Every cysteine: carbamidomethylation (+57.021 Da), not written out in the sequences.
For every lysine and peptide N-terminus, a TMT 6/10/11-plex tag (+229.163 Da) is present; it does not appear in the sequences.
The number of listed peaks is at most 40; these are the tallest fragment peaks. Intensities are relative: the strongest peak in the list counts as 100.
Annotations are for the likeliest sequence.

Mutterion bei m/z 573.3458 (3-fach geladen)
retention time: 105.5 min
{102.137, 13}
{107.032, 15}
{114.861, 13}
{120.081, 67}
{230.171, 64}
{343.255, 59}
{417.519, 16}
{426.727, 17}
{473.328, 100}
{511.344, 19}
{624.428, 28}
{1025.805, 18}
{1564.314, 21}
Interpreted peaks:
- y2, 473.328
- b1, 343.255
- b3, 511.344
- b4, 624.428
- Imm-F, 120.081
- intact tag, 230.171
Best match: IPALPEFTFPK
Estimated probability: 90%
Modifications: only the fixed ones | Chemical formula: C79[13C]8H134N14[15N]2O19 | Explained intensity: 75% | Bonds covered: 4 of 10 | Measured neutral mass: 1717.016 Da

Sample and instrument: The sample is from Danio rerio. The sample: material: testis; time: 21 days exposure. Digestion: trypsin. Tandem mass spectra were obtained on Q Exactive.